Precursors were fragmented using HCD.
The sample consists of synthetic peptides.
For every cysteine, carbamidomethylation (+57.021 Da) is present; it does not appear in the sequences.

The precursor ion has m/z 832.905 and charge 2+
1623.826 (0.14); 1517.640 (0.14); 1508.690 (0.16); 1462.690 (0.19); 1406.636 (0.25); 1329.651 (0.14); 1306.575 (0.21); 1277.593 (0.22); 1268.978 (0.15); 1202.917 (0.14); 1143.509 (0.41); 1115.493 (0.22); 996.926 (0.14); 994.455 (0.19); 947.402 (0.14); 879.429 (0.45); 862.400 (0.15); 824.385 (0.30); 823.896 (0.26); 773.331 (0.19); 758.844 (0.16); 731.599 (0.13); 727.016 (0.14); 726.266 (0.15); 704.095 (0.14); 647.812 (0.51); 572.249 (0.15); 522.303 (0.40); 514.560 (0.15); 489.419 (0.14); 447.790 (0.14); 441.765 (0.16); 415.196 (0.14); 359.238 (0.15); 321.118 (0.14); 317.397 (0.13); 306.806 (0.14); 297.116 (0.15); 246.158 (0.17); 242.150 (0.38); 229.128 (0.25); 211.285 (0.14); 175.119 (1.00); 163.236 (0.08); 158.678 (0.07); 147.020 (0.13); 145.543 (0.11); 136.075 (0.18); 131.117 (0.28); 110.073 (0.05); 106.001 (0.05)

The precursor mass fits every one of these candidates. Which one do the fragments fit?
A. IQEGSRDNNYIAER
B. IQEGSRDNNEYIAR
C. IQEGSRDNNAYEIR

Choice B (IQEGSRDNNEYIAR).

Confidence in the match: very high
Interpreted peaks: 136.08 is Imm-Y, 175.12 is y1, 229.13 is y2-NH3, 242.15 is b2, 246.16 is y2, 359.24 is y3, 522.30 is y4, 572.25 is b10²⁺, 647.81 is y11²⁺, 823.90 is prec-H2O²⁺, 824.39 is prec-NH3²⁺, 862.40 is y7-NH3, 879.43 is y7, 994.46 is y8, 1143.51 is b10, 1277.59 is y11-NH3, 1306.58 is b11, 1406.64 is y12-NH3